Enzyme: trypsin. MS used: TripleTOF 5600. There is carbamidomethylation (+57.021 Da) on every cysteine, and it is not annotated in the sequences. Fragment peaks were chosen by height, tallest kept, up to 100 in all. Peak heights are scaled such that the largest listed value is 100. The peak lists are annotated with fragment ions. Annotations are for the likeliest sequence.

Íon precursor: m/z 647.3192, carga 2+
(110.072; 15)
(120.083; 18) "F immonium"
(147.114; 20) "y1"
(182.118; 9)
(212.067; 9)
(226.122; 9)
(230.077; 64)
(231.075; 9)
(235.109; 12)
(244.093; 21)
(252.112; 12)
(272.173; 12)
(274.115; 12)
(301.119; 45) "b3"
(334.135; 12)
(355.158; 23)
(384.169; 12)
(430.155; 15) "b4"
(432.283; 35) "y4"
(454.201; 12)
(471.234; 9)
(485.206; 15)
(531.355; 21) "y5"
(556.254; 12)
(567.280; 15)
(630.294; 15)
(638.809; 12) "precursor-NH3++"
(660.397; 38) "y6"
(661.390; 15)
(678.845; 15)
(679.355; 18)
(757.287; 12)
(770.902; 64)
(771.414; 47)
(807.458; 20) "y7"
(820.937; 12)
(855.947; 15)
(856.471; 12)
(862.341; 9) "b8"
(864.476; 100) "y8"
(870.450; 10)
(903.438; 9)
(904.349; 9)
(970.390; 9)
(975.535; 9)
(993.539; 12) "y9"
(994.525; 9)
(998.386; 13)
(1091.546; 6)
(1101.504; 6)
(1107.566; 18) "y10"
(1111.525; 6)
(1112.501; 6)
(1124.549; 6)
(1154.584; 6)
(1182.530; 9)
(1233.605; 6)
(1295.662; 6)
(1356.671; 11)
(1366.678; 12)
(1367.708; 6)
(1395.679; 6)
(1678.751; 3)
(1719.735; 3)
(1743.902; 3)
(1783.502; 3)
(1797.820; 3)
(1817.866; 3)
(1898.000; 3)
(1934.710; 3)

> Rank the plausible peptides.
ADNEGFEVSVVK (99%)

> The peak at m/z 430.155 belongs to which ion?
The annotation at m/z 430.155 is b4, which stands for the first 4 residues (ADNE), charge 1+.

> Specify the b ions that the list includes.
b3, b4 and b8.